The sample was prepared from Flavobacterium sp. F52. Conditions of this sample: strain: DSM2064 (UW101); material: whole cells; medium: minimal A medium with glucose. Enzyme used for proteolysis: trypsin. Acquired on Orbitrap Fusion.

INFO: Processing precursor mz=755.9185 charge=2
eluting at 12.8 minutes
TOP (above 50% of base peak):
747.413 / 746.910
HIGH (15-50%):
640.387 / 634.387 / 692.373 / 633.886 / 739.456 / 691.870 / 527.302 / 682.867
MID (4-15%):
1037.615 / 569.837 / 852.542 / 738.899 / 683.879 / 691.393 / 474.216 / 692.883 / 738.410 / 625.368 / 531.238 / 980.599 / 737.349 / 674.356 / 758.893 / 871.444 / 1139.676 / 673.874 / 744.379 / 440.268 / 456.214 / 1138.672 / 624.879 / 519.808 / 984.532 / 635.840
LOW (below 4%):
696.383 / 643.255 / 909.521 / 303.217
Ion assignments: 303.22: y2 +RK, 440.27: y3 +H, 527.30: y4 +S, 640.39: y5 +L, 739.46: y6 +V, 852.54: y7 +L, 980.60: y8 +Q, 1037.62: y9 +G, 1138.67: y10 +T, 569.84: y10(2+), 633.89: y11(2+) +K, 691.39: y12(2+) +D, 474.22: b4, 531.24: b5 +G, 871.44: b8 +QLV, 984.53: b9 +L, 682.87: b12(2+) +SHR, 624.88: y11-H2O(2+), 625.37: y11-NH3(2+), 456.21: b4-H2O, 674.36: b12-NH3(2+), 746.91: prec-H2O(2+), 747.41: prec-NH3(2+), 634.39: y11(2+) 13C, 1139.68: y10 13C
Peptide matches:
1) EDKTGQLVLSHRK (very high)
Elemental formula: C64H111N21O21
Matched intensity: 78%
Observed mass: 1509.822 Da